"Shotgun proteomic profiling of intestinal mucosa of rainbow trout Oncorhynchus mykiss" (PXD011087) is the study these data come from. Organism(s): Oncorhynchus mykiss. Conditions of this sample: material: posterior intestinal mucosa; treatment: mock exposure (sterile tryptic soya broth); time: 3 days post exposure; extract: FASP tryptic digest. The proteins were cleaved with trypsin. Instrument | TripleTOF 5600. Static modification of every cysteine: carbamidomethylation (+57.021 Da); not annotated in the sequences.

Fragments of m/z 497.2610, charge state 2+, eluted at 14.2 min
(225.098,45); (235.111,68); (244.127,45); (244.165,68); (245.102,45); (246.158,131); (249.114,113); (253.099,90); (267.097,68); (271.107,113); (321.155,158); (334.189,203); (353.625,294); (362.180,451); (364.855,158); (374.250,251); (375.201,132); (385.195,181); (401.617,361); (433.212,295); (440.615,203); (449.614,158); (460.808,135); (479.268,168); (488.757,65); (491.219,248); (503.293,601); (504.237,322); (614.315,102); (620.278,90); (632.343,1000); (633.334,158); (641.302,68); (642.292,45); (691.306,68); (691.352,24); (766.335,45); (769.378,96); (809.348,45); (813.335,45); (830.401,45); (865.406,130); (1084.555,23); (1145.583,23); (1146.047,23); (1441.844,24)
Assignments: 374.250: y3, 503.293: y4, 632.343: y5, 385.195: y6^2, 362.180: b3, 491.219: b4, 620.278: b5, 691.306: b6, 614.315: y5-H2O, 334.189: a3
Interpretation: (pyro)-QLHEEARK (prob. 98%)
Mods: cyclisation to pyroglutamate on the N-terminus; Error: +3.5 ppm; Matched intensity: 44%; Cleavages seen: 5 of 7; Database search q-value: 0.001; Neutral mass: 992.507 Da